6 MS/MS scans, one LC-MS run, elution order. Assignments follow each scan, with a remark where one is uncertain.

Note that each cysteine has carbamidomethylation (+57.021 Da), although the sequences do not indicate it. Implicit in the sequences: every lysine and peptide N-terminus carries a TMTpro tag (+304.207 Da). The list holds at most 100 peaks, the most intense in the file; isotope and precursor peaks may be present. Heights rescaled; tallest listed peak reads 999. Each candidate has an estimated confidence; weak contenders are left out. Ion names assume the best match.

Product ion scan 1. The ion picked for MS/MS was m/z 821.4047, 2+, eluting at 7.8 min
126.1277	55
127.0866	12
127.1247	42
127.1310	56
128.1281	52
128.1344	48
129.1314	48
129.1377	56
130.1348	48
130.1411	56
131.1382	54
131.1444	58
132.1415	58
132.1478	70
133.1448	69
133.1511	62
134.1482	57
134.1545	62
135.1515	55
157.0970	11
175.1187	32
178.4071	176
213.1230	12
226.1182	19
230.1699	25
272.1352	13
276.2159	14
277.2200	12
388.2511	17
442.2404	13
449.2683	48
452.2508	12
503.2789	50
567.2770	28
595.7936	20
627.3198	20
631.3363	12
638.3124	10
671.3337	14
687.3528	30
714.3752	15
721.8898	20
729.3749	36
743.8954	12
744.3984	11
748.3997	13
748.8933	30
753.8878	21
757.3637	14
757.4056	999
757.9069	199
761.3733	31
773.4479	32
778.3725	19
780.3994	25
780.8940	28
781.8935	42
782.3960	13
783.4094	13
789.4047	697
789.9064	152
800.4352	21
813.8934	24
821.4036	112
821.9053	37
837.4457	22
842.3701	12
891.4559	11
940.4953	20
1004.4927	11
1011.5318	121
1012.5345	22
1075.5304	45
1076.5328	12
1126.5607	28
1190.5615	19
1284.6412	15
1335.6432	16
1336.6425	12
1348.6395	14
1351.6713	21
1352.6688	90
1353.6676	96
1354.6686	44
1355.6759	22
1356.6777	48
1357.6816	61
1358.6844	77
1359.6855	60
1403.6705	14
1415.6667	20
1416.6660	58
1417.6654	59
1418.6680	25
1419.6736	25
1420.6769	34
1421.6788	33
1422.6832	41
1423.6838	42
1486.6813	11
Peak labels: 126.1277 [tag reporter], 127.1247 [tag reporter], 127.1310 [tag reporter], 128.1281 [tag reporter], 128.1344 [tag reporter], 129.1314 [tag reporter], 129.1377 [tag reporter], 130.1348 [tag reporter], 130.1411 [tag reporter], 131.1382 [tag reporter], 131.1444 [tag reporter], 132.1415 [tag reporter], 132.1478 [tag reporter], 133.1448 [tag reporter], 133.1511 [tag reporter], 134.1482 [tag reporter], 134.1545 [tag reporter], 135.1515 [tag reporter], 175.1187 [y1], 272.1352 [y2-NH3], 452.2508 [b1], 503.2789 [b2-CH4SO], 567.2770 [b2], 631.3363 [b4-CH4SO], 638.3124 [b3], 687.3528 [y6], 778.3725 [b5-CH4SO], 783.4094 [y7-NH3], 789.4047 [parent-CH4SO²⁺], 789.9064 [parent-CH4SO²⁺ M+1], 800.4352 [y7], 821.4036 [parent²⁺], 821.9053 [parent²⁺ M+1], 842.3701 [b5], 891.4559 [b6-CH4SO], 940.4953 [y9-CH4SO], 1004.4927 [y9], 1011.5318 [y10-CH4SO], 1012.5345 [y10-CH4SO M+1], 1075.5304 [y10], 1076.5328 [y10 M+1], 1126.5607 [y11-CH4SO], 1190.5615 [y11], 1335.6432 [b10-H2O], 1336.6425 [b10-H2O M+1]
Likeliest peptide: M(ox)DAGM(ox)IGNQVNR (confidence 90%)
Calculated monoisotopic mass: 1640.7935 Da
Cleavages seen: 6 of 11
Organism: Homo sapiens

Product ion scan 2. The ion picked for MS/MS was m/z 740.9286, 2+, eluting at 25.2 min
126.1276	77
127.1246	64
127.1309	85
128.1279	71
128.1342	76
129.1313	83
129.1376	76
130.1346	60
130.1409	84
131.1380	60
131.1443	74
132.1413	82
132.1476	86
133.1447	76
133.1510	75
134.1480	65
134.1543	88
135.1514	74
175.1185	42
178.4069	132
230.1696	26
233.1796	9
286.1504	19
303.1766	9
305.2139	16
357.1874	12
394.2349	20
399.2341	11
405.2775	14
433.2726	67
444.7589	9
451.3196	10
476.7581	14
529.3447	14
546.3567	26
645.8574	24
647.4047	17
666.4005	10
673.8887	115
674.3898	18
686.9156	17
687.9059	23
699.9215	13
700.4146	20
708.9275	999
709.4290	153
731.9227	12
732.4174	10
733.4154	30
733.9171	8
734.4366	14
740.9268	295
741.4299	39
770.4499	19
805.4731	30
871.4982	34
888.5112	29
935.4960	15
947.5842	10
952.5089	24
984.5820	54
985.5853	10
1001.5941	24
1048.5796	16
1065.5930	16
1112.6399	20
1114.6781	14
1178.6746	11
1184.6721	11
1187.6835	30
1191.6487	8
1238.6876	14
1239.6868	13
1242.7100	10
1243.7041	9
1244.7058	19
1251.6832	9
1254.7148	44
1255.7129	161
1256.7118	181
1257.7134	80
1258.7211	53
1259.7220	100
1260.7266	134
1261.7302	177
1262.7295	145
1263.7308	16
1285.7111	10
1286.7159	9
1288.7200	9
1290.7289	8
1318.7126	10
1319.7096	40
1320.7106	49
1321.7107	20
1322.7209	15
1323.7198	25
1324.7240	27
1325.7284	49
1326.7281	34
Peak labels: 126.1276 [tag reporter], 127.1246 [tag reporter], 127.1309 [tag reporter], 128.1279 [tag reporter], 128.1342 [tag reporter], 129.1313 [tag reporter], 129.1376 [tag reporter], 130.1346 [tag reporter], 130.1409 [tag reporter], 131.1380 [tag reporter], 131.1443 [tag reporter], 132.1413 [tag reporter], 132.1476 [tag reporter], 133.1447 [tag reporter], 133.1510 [tag reporter], 134.1480 [tag reporter], 134.1543 [tag reporter], 135.1514 [tag reporter], 175.1185 [y1], 286.1504 [y2-NH3], 303.1766 [y2], 305.2139 [intact tag], 399.2341 [y3-NH3], 405.2775 [a1], 433.2726 [b1], 529.3447 [y4], 546.3567 [b2], 647.4047 [b3], 708.9275 [parent-CH4SO²⁺], 709.4290 [parent-CH4SO²⁺ M+1], 731.9227 [parent-H2O²⁺], 734.4366 [b4], 740.9268 [parent²⁺], 741.4299 [parent²⁺ M+1], 770.4499 [y7-CH4SO], 805.4731 [b5], 871.4982 [y8-CH4SO], 888.5112 [b6-CH4SO], 935.4960 [y8], 952.5089 [b6], 984.5820 [y9-CH4SO], 985.5853 [y9-CH4SO M+1], 1001.5941 [b7-CH4SO], 1048.5796 [y9], 1065.5930 [b7], 1114.6781 [b8-CH4SO], 1178.6746 [b8], 1288.7200 [b9-H2O]
Likeliest peptide: QLTSAM(ox)LLQR (confidence 90%)
Calculated monoisotopic mass: 1479.8404 Da
Cleavages seen: 9 of 9
Organism: Homo sapiens

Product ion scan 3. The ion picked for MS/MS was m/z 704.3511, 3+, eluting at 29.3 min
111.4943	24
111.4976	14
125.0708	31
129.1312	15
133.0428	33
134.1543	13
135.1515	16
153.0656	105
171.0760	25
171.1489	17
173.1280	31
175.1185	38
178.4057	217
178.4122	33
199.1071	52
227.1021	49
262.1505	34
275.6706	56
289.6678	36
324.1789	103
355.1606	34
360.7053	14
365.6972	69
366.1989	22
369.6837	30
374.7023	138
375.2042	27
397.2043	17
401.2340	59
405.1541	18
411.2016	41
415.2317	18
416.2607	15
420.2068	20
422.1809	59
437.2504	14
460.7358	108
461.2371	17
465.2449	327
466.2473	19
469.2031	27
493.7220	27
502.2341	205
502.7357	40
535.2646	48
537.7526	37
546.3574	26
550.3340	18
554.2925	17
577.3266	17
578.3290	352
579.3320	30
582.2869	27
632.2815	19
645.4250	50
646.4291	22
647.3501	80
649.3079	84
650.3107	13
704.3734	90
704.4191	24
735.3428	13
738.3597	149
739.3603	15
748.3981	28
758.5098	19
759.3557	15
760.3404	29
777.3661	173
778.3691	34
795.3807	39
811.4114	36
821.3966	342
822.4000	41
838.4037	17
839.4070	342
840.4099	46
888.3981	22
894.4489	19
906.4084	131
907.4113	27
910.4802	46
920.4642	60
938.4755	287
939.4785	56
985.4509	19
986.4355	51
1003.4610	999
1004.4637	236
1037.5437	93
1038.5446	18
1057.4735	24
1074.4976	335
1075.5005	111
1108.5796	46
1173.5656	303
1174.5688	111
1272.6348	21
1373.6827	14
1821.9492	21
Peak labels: 129.1312 [tag reporter], 133.0428 [immonium C(cam)], 134.1543 [tag reporter], 135.1515 [tag reporter], 175.1185 [y1], 199.1071 [internal PE-CO], 227.1021 [internal PE], 262.1505 [y2], 355.1606 [internal PEQ], 397.2043 [internal VAPE], 405.1541 [y3-NH3], 422.1809 [y3], 437.2504 [a1], 465.2449 [b1], 466.2473 [b1 M+1], 469.2031 [internal PEQN], 493.7220 [y8-NH3²⁺], 502.2341 [y8²⁺], 502.7357 [y8²⁺ M+1], 535.2646 [y4], 537.7526 [y9²⁺], 550.3340 [a2], 578.3290 [b2], 579.3320 [b2 M+1], 582.2869 [internal PEQNL], 632.2815 [y5-NH3], 649.3079 [y5], 650.3107 [y5 M+1], 738.3597 [b3], 739.3603 [b3 M+1], 759.3557 [y6-H2O], 760.3404 [y6-NH3], 777.3661 [y6], 778.3691 [y6 M+1], 811.4114 [a4], 821.3966 [b4-H2O], 822.4000 [b4-H2O M+1], 839.4070 [b4], 840.4099 [b4 M+1], 888.3981 [y7-H2O], 906.4084 [y7], 907.4113 [y7 M+1], 910.4802 [a5], 920.4642 [b5-H2O], 938.4755 [b5], 939.4785 [b5 M+1], 985.4509 [y8-H2O], 986.4355 [y8-NH3], 1003.4610 [y8], 1004.4637 [y8 M+1], 1037.5437 [b6], 1038.5446 [b6 M+1], 1057.4735 [y9-NH3], 1074.4976 [y9], 1075.5005 [y9 M+1], 1108.5796 [b7], 1173.5656 [y10], 1174.5688 [y10 M+1], 1272.6348 [y11], 1373.6827 [y12]
Likeliest peptide: CICTVVAPEQNLCSR (confidence 99%)
Calculated monoisotopic mass: 2110.0294 Da
Cleavages seen: 14 of 14
Organism: Homo sapiens

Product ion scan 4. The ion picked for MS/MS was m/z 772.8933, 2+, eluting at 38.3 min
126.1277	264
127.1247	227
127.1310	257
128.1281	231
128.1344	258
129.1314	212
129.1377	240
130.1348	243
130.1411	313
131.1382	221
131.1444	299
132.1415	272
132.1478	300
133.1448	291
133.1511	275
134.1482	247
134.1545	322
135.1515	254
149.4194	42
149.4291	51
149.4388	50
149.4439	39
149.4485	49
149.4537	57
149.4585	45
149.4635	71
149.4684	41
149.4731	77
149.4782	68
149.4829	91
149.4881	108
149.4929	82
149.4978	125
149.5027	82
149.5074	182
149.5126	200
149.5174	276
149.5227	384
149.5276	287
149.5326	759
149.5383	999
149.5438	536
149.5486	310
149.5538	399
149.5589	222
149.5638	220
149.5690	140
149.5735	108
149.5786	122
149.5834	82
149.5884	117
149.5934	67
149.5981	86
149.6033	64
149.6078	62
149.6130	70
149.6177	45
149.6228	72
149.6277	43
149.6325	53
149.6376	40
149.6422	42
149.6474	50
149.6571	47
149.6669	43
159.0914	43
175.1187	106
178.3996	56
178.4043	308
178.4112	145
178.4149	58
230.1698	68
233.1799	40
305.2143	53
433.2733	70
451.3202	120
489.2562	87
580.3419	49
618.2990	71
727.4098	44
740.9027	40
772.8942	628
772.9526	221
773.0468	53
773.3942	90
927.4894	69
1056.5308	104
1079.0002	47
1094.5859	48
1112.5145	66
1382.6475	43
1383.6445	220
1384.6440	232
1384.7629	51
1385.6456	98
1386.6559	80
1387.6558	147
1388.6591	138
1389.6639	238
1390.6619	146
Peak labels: 126.1277 [tag reporter], 127.1247 [tag reporter], 127.1310 [tag reporter], 128.1281 [tag reporter], 128.1344 [tag reporter], 129.1314 [tag reporter], 129.1377 [tag reporter], 130.1348 [tag reporter], 130.1411 [tag reporter], 131.1382 [tag reporter], 131.1444 [tag reporter], 132.1415 [tag reporter], 132.1478 [tag reporter], 133.1448 [tag reporter], 133.1511 [tag reporter], 134.1482 [tag reporter], 134.1545 [tag reporter], 135.1515 [tag reporter], 159.0914 [immonium W], 175.1187 [y1], 305.2143 [intact tag], 433.2733 [b1], 489.2562 [y3], 580.3419 [b2], 618.2990 [y4], 727.4098 [b3], 772.8942 [parent²⁺], 773.3942 [parent²⁺ M+1], 927.4894 [b5], 1056.5308 [b6], 1112.5145 [y8]
Likeliest peptide: QFFAEEWQR (confidence 90%)
Calculated monoisotopic mass: 1543.7744 Da
Cleavages seen: 6 of 8
Organism: Homo sapiens

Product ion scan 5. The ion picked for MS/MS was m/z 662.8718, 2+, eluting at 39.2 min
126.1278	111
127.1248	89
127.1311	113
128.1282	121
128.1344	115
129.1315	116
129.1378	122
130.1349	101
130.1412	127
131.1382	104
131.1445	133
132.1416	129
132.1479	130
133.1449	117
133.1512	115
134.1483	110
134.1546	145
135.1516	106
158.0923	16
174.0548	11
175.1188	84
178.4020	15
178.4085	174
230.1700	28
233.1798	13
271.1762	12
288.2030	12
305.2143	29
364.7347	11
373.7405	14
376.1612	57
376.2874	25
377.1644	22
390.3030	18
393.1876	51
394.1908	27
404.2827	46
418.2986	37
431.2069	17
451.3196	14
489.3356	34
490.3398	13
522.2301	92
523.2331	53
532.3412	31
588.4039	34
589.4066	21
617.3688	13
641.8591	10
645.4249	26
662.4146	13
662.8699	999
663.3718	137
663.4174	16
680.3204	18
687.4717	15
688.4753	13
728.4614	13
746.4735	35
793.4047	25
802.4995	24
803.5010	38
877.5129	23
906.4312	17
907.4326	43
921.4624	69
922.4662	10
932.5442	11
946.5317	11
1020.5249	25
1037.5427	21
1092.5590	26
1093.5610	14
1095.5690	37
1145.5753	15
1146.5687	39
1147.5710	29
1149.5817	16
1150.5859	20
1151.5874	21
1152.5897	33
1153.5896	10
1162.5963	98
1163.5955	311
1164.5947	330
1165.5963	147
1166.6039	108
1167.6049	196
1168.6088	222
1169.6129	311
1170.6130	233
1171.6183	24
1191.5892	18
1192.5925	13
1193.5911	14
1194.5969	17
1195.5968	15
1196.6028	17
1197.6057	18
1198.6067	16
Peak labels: 126.1278 [tag reporter], 127.1248 [tag reporter], 127.1311 [tag reporter], 128.1282 [tag reporter], 128.1344 [tag reporter], 129.1315 [tag reporter], 129.1378 [tag reporter], 130.1349 [tag reporter], 130.1412 [tag reporter], 131.1382 [tag reporter], 131.1445 [tag reporter], 132.1416 [tag reporter], 132.1479 [tag reporter], 133.1449 [tag reporter], 133.1512 [tag reporter], 134.1483 [tag reporter], 134.1546 [tag reporter], 135.1516 [tag reporter], 158.0923 [y1-NH3], 175.1188 [y1], 271.1762 [y2-NH3], 288.2030 [y2], 305.2143 [intact tag], 376.2874 [a1], 404.2827 [b1], 431.2069 [y3-NH3], 532.3412 [b2], 645.4249 [b3], 662.8699 [parent²⁺], 663.3718 [parent²⁺ M+1], 680.3204 [y5], 728.4614 [b4-H2O], 746.4735 [b4], 793.4047 [y6], 877.5129 [b5], 921.4624 [y7], 922.4662 [y7 M+1], 1020.5249 [b6-NH3], 1037.5427 [b6]
Likeliest peptide: VQLTMCLR (confidence 99%)
Calculated monoisotopic mass: 1323.7328 Da
Cleavages seen: 7 of 7
Organism: Homo sapiens

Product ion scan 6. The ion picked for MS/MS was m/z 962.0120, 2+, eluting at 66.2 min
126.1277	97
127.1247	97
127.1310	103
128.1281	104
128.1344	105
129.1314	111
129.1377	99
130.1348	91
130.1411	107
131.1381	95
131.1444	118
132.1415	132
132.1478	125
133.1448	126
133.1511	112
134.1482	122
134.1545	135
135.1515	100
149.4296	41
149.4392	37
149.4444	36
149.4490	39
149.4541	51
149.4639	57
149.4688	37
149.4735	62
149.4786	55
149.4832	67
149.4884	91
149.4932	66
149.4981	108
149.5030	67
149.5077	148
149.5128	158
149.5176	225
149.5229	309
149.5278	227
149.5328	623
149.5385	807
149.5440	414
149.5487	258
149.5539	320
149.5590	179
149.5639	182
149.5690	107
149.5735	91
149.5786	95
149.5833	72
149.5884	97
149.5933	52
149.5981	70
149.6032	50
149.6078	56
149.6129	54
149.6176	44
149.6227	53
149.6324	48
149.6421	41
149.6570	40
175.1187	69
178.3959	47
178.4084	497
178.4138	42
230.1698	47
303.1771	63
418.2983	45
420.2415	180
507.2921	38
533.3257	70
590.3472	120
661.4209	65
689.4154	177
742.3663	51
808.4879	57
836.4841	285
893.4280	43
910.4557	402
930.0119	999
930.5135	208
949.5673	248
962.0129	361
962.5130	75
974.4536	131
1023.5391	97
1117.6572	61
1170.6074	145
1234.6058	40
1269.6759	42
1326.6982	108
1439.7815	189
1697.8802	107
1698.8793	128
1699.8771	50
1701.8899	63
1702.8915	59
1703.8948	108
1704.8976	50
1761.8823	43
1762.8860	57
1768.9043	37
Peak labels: 126.1277 [tag reporter], 127.1247 [tag reporter], 127.1310 [tag reporter], 128.1281 [tag reporter], 128.1344 [tag reporter], 129.1314 [tag reporter], 129.1377 [tag reporter], 130.1348 [tag reporter], 130.1411 [tag reporter], 131.1381 [tag reporter], 131.1444 [tag reporter], 132.1415 [tag reporter], 132.1478 [tag reporter], 133.1448 [tag reporter], 133.1511 [tag reporter], 134.1482 [tag reporter], 134.1545 [tag reporter], 135.1515 [tag reporter], 175.1187 [y1], 420.2415 [b1], 533.3257 [b2], 590.3472 [b3], 661.4209 [a4], 689.4154 [b4], 742.3663 [y7-CH4SO], 808.4879 [a5], 836.4841 [b5], 910.4557 [y9-CH4SO], 930.0119 [parent-CH4SO²⁺], 930.5135 [parent-CH4SO²⁺ M+1], 949.5673 [b6], 962.0129 [parent²⁺], 962.5130 [parent²⁺ M+1], 974.4536 [y9], 1023.5391 [y10-CH4SO], 1117.6572 [b8], 1170.6074 [y11-CH4SO], 1234.6058 [y11], 1269.6759 [y12-CH4SO], 1326.6982 [y13-CH4SO], 1439.7815 [y14-CH4SO]
Likeliest peptide: DLGVFIPAPM(ox)AQGMR (confidence 55%); alternatively DLGVFIPAPMAQGM(ox)R (confidence 30%)
Same sequence; the site is what is uncertain.
Organism: Homo sapiens

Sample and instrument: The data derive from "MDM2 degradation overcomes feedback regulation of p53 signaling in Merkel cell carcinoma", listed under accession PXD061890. The sample originates from Homo sapiens. Digestion: trypsin. MS/MS on Orbitrap Fusion Lumos, fragmentation by HCD.